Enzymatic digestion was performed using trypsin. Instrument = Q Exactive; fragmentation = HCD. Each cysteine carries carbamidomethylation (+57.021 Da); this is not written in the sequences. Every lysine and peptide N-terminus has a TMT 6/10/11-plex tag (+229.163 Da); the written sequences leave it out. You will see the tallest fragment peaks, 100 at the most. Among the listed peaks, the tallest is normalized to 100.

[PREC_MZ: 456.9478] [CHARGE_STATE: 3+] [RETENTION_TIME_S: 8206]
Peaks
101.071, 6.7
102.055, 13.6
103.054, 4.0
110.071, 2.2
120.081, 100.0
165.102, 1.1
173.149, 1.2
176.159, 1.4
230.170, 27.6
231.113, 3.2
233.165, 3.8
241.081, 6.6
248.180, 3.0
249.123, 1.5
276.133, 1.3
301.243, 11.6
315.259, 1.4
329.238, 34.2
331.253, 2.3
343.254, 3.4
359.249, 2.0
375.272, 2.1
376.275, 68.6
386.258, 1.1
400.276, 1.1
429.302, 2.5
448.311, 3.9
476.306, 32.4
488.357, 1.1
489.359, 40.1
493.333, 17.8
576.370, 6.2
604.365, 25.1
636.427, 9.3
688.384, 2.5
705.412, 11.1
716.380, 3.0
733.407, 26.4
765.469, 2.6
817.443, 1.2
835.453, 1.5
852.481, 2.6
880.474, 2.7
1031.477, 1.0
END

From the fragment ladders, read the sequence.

The 3+ precursor at m/z 456.9478 corresponds to a neutral mass of 1367.822 Da.

Reading from the C-terminal end, the y series starts at water plus a proton (19.018):
y1 376.275: +357.257 = K(+229.16)
y2 489.359: +113.084 = L/I
y3 636.427: +147.068 = F
y4 765.469: +129.042 = E
How far from the last y ion to MH+? 603.36 = an unassigned stretch

b ladder as read from the N-terminus, with a proton (1.007) as the base:
b1 329.238: +328.231 = V with the terminal +229.16
b2 476.306: +147.068 = F
b3 604.365: +128.059 = Q
b4 733.407: +129.042 = E
b5 880.474: +147.067 = F
Remainder from the last b ion to MH+ minus water: 470.34 = a gap that could be K(+229.16) + L/I

VFQEFIK, calculated mass 1367.822 Da, is the peptide that was matched. The masses do not tell L from I, so that choice is not read from the ladders.

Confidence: 0.99
Ions assigned:
| m/z | ion |
|---|---|
| 101.071 | Imm-Q |
| 102.055 | Imm-E |
| 120.081 | Imm-F |
| 230.170 | whole tag |
| 276.133 | int FQ |
| 301.243 | a1 |
| 329.238 | b1 |
| 359.249 | y1-NH3 |
| 376.275 | y1 |
| 448.311 | a2 |
| 476.306 | b2 |
| 489.359 | y2 |
| 576.370 | a3 |
| 604.365 | b3 |
| 636.427 | y3 |
| 705.412 | a4 |
| 716.380 | b4-NH3 |
| 733.407 | b4 |
| 765.469 | y4 |
| 852.481 | a5 |
| 880.474 | b5 |